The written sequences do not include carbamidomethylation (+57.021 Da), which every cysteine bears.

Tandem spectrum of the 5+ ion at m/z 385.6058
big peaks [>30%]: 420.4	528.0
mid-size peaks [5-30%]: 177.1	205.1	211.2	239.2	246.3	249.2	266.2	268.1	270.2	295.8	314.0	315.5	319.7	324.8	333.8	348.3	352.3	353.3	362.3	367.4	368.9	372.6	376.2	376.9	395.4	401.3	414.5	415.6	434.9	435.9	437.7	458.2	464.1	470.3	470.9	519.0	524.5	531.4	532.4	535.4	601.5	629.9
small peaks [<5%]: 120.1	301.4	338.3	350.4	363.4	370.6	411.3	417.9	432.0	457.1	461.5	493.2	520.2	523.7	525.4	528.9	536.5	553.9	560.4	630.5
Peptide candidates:
1. VR[Label:13C(6)15N(4)]PGDMGFDAVHLNLHK[Label:13C(6)15N(2)] (very strong)
PTMs: a heavy SILAC label on R2 and a heavy SILAC label on K17; Formula: C72[13C]12H132N20[15N]6O23S; Calculated mass: 1922.9904 Da; Bonds covered: 8 of 16; Source protein: Probable glycine dehydrogenase (decarboxylating) subunit 2 (gcvPB, A6QH79); Protein positions: 257-273; Observed mass: 1922.993 Da
Interpreted peaks: 120.1 imm(F), 266.2 b(2), 333.8 b(6)^2, 362.3 b(7)^2, 420.4 b(4), 434.9 y(7)^2, 464.1 y(12)^3, 470.3 y(8)^2, 528.0 y(9)^2, 535.4 b(5), 536.5 b(5) isotope, 629.9 y(11)^2

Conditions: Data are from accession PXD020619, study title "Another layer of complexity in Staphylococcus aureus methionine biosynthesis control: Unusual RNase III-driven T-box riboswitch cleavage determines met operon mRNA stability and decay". The origin of the sample is Staphylococcus aureus subsp. aureus str. Newman. Proteolytic enzyme: trypsin. Spectra were acquired by CID fragmentation. Fragment masses are of low resolution, good to about 0.5 m/z.